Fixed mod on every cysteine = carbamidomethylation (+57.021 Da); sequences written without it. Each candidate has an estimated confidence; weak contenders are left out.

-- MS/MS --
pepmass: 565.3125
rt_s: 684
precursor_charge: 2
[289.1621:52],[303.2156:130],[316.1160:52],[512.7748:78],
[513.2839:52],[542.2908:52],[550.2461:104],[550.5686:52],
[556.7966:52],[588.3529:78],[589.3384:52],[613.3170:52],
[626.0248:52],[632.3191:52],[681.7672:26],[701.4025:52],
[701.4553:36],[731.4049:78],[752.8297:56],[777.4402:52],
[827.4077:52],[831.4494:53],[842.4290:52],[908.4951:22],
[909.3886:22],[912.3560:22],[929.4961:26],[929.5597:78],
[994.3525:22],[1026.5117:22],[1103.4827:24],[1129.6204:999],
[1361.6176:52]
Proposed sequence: AEDLIAVDKR
Match probability: 0.98
PTMs: none | Monoisotopic mass: 1128.6139 Da | Mass error: -3.0 ppm | Cleavages seen: 5 of 9 | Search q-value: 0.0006 | Measured neutral mass: 1128.610 Da | Order not fixed by the main ion series: A1-E2, V7-D8, K9-R10
Marked peaks: 303.22 = y2, 588.35 = y5, 929.56 = y8, 316.12 = b3, 542.29 = b5, 613.32 = b6, 827.41 = b8, 556.80 = prec-NH3++

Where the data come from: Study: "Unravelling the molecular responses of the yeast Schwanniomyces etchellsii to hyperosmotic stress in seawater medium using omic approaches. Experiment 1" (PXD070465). Sample conditions: organism: Schwanniomyces etchellsii; strain: CECT 11406; material: yeast cells. Proteolysis was carried out with trypsin. Data were collected on TripleTOF 6600+.